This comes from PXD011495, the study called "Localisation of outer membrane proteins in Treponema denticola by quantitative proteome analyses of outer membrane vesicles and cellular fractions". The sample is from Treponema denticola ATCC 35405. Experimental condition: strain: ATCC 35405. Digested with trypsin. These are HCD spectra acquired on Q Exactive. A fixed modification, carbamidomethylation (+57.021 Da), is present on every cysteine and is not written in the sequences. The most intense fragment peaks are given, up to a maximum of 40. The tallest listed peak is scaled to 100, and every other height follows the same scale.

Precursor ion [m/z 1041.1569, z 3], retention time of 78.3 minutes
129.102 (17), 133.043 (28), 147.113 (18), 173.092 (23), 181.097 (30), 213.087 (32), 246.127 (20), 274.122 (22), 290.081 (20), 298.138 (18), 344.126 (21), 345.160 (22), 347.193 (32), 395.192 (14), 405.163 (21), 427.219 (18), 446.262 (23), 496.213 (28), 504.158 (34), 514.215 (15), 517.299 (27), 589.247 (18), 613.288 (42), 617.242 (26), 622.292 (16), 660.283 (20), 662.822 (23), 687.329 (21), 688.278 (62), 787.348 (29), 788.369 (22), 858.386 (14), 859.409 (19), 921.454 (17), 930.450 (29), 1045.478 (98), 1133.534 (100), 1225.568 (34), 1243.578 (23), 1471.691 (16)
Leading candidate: TAMFVHTAADPTVECLMIPDMCLAVAEK
Match confidence: very high
Also possible: none
Modifications: only the fixed ones; Elemental formula: C134H217N33O42S5; Monoisotopic mass: 3120.4462 Da; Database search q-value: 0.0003; From protein: V-type ATP synthase beta chain (atpB, Q73M29); Protein's organism: Treponema denticola; Neutral mass: 3120.449 Da; Order not shown by the fragments: T1-A2, M3-H6, P11-T12, V13-E14, C15-I18, P19-D20, M21-L23, A26-E27
Interpreted peaks: y_1 (147.11), y_3 (347.19), y_4 (446.26), y_5 (517.30), y_8 (921.45), y_10 (1133.53), b_2 (173.09), b_6 (687.33), b_7 (788.37), b_8 (859.41), b_9 (930.45), b_10 (1045.48), b_12 (1243.58), b_12(2+) (622.29), b_14 (1471.69), y_1-18 (129.10), b_12-18 (1225.57), b_12-18(2+) (613.29), b_13-18(2+) (662.82), int DP (213.09), int CL-28 (246.13), int CL (274.12), int EC (290.08), int PDM (344.13), int CLA (345.16), int CLM (405.16), int PTVE (427.22), int PDMC (504.16), int PDMCL (617.24), int PDMCLA (688.28), immonium C(cam) (133.04)